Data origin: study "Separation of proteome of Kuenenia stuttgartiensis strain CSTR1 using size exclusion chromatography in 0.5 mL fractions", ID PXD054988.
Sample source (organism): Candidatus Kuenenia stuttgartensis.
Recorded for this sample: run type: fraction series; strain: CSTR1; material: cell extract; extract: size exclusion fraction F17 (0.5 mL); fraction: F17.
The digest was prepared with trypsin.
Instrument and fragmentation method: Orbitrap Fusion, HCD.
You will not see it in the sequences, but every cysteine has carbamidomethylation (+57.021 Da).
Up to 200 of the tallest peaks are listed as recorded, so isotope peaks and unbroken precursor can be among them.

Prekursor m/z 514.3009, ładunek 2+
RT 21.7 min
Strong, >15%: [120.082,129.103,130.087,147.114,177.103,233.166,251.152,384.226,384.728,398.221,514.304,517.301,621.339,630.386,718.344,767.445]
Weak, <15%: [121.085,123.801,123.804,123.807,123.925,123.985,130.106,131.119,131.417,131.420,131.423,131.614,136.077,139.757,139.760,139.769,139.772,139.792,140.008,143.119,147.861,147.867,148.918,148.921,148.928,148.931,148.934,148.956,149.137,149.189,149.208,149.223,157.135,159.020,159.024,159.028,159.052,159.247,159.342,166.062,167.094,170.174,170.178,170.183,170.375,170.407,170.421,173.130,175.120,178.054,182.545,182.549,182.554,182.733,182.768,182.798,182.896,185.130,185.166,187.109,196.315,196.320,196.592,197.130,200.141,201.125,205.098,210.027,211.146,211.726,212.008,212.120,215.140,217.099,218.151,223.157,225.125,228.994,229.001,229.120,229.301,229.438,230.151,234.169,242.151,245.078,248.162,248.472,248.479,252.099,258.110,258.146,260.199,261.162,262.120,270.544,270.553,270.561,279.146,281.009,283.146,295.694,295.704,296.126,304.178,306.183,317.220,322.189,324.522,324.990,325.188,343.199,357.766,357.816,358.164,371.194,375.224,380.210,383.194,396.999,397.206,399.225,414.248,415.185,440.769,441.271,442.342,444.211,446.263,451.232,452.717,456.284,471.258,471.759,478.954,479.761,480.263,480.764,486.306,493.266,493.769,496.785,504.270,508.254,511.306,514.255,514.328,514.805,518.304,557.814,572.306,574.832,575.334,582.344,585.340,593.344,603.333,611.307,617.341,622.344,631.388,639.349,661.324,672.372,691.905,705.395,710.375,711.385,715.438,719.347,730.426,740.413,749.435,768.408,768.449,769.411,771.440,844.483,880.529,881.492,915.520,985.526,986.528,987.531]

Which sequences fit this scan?
FIHLAEGIK - almost certain, 99%

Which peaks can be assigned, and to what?
  147.114 y1
  260.199 y2
  317.220 y3
  446.263 y4
  517.301 y5
  630.386 y6
  767.445 y7
  384.226 y7(2+)
  880.529 y8
  440.769 y8(2+)
  261.162 b2
  398.221 b3
  511.306 b4
  582.344 b5
  711.385 b6
  768.408 b7
  881.492 b8
  129.103 y1-H2O
  130.087 y1-NH3
  749.435 y7-H2O
  375.224 y7-H2O(2+)
  380.210 b3-H2O
  233.166 a2
  740.413 a7
  514.304 parent(2+)
  157.135 internal-LA-CO
  185.130 internal-LA
  223.157 internal-IH-CO
  251.152 internal-IH
  258.110 internal-AEG
  322.189 internal-HLA
  371.194 internal-LAEG
  451.232 internal-HLAE
  120.082 imm(F)
  121.085 imm(F) M+1
  130.106 y1-H2O M+1
  234.169 a2 M+1
  384.728 y7(2+) M+1
  399.225 b3 M+1
  441.271 y8(2+) M+1
  514.805 parent(2+) M+1
  518.304 y5 M+1
  631.388 y6 M+1
  768.449 y7 M+1
  769.411 b7 M+1